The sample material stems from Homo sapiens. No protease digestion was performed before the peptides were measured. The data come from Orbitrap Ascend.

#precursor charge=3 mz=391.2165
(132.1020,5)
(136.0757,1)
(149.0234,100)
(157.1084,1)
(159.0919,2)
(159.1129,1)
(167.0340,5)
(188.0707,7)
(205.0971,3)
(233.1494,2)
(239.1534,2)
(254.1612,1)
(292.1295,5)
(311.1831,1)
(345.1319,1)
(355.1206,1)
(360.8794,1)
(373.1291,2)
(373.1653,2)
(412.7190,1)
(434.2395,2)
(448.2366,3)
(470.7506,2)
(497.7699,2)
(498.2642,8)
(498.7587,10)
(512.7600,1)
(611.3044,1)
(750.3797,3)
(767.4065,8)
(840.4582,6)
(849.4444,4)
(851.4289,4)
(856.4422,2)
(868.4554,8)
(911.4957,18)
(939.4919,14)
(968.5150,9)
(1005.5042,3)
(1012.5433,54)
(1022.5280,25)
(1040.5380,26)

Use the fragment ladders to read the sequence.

A neutral mass of 1170.628 Da follows from the precursor at m/z 391.2165 with charge 3+.

b series (read from the N-terminus; start 1.007, a proton):
b2 254.1612: +253.1539 = a gap, perhaps P + R
b3 311.1831: +57.0219 = G
b5 611.3044: +300.1213 = a gap, perhaps H + Y, or N + W
b6 767.4065: +156.1021 = R
b7 868.4554: +101.0489 = T
b8 939.4919: +71.0365 = A
b9 1040.5380: +101.0461 = T
How far from the last b ion to MH+ minus water? 113.09 = L/I

What the steps support is (253.1539 Da)G(300.1213 Da)RTATL; they leave the rest open. Leu and Ile weigh the same, so both are written L.

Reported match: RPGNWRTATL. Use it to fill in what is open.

The gap of 253.1539 is RP, calculated 253.154.
The gap of 300.1213 is NW, calculated 300.122.
The whole peptide comes to 1170.626 Da, against 1170.628 measured.

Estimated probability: 0.99
Peak annotations:
132.10  y1
159.09  immonium W
233.15  y2
254.16  b2
311.18  b3
611.30  b5
750.38  b6-17
767.41  b6
840.46  a7
851.43  b7-17
868.46  b7
911.50  a8
939.49  b8
1012.54  a9
1022.53  b9-18
1040.54  b9